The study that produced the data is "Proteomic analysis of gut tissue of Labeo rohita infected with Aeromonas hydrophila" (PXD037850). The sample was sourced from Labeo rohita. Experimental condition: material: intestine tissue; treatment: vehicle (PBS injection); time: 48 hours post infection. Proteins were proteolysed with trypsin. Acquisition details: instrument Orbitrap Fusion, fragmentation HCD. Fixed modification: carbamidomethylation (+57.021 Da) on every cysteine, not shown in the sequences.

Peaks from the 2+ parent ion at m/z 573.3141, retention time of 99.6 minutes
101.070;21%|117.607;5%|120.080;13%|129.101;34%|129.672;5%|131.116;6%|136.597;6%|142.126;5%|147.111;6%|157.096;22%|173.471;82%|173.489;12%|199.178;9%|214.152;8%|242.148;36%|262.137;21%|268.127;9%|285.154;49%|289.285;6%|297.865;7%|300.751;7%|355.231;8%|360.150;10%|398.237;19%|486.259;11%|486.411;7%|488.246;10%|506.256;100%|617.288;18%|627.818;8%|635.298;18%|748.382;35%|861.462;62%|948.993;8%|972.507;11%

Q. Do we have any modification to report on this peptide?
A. Yes, modified as follows: carbamylation on the N-terminus.

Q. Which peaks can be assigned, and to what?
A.
mz,ion
147.11,y1 +K
262.14,y2 +D
506.26,y4 +PF
635.30,y5 +E
748.38,y6 +L
861.46,y7 +L
157.10,b1 +(carb)-L
285.15,b2 +Q
398.24,b3 +L
488.25,y4-H2O
617.29,y5-H2O
486.26,y8-H2O++
268.13,b2-NH3
129.10,a1
214.15,int. QL-CO
242.15,int. QL
355.23,int. QLL
360.15,int. PFD
101.07,imm(Q)
120.08,imm(F)

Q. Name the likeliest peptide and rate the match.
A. (carb)-LQLLEPFDK
Confidence: 90%
Next best: nothing close

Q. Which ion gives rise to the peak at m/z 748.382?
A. The ion observed at m/z 748.382 is y6. It represents the last 6 residues (LEPFDK), charge 1+.

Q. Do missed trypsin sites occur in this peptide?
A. Missed cleavages: none.